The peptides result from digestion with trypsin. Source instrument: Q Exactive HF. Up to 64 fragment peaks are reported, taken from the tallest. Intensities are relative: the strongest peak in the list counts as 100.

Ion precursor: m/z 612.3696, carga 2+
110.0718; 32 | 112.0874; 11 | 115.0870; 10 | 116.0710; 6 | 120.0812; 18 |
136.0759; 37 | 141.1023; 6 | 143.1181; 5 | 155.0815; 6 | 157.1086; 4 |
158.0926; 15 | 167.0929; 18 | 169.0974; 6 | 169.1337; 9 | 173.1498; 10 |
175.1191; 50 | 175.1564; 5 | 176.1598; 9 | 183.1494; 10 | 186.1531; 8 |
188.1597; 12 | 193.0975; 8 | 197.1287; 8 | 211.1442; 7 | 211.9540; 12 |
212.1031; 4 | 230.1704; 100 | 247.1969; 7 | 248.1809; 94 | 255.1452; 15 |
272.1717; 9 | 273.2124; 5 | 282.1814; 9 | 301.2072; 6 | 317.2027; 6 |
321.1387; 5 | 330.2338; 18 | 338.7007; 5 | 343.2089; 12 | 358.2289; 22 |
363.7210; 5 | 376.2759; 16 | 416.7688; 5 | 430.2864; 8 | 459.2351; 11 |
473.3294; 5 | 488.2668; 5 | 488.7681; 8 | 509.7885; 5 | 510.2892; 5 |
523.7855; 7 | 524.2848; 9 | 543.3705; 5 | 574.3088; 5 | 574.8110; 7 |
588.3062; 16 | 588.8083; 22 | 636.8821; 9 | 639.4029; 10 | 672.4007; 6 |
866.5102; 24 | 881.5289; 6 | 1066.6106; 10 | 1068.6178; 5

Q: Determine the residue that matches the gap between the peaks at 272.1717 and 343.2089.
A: Delta = 71.0372; match: alanine (A) (residue mass 71.0371).

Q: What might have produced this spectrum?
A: (+229.16)-QPIAIEAPR
How sure: confident

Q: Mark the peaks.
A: 175.1191 is y1 +R, 272.1717 is y2 +P, 343.2089 is y3 +A, 866.5102 is y8, 358.2289 is b1 +(+229.16)-Q, 639.4029 is b4 +PIA, 881.5289 is b6 +IE, 157.1086 is y1-18, 158.0926 is y1-17, 255.1452 is y2-17, 330.2338 is a1, 282.1814 is internal-PIA, 112.0874 is immonium R-17, 230.1704 is tag ion

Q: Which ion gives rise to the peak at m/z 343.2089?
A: m/z 343.2089 represents y3, namely the last 3 residues (APR), charge 1+.

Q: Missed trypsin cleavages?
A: None were missed.

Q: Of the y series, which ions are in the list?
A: y1, y2, y3 and y8.